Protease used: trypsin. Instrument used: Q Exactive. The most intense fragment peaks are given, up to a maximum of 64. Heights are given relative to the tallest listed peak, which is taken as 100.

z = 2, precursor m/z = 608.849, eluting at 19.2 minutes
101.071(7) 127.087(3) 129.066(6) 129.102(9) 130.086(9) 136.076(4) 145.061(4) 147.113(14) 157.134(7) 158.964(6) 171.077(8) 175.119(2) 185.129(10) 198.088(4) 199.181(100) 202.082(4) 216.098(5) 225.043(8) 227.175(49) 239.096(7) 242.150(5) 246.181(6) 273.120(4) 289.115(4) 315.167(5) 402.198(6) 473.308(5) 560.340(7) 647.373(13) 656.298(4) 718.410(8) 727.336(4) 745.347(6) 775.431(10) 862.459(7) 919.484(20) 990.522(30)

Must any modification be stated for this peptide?
No modifications to list.

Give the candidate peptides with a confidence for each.
1. ILAGSGASSNLVK (confidence 0.99)

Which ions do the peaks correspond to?
101.071 = internal AG-CO | 129.066 = internal AG | 129.102 = y_1-H2O | 130.086 = y_1-NH3 | 145.061 = internal GS | 147.113 = y_1 | 157.134 = internal LA-CO | 185.129 = internal LA | 198.088 = internal AGS-H2O | 199.181 = a_2 | 202.082 = internal SN | 216.098 = internal AGS | 227.175 = b_2 | 242.150 = internal LAG | 246.181 = y_2 | 273.120 = internal AGSG | 289.115 = internal SSN | 315.167 = internal SNL | 402.198 = internal SSNL | 473.308 = y_4 | 560.340 = y_5 | 647.373 = y_6 | 718.410 = y_7 | 775.431 = y_8 | 862.459 = y_9 | 919.484 = y_10 | 990.522 = y_11

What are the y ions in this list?
y1, y2, y4, y5, y6, y7, y8, y9, y10 and y11.